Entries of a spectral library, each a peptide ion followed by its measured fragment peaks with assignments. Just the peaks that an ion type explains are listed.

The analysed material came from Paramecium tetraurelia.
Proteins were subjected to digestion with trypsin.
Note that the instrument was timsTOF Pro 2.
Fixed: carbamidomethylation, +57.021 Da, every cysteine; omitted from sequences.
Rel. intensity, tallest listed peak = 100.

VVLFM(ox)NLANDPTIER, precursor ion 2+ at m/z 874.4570
171.1486;7.93 = a2
175.1185;4.63 = y1
199.1434;32.25 = b2
304.1598;6.56 = y2
312.2279;5.93 = b3
522.2351;6.63 = int. LFM(ox)N
615.3422;100.00 = y5
844.4168;25.73 = y7
915.4452;75.00 = y8
1028.5353;12.71 = y9
1125.5504;8.20 = y10-NH3
1142.5706;43.97 = y10
1225.6204;12.60 = y11-CH4SO
1289.6162;12.29 = y11
1372.6780;9.91 = y12-CH4SO
Confidence in the match: confident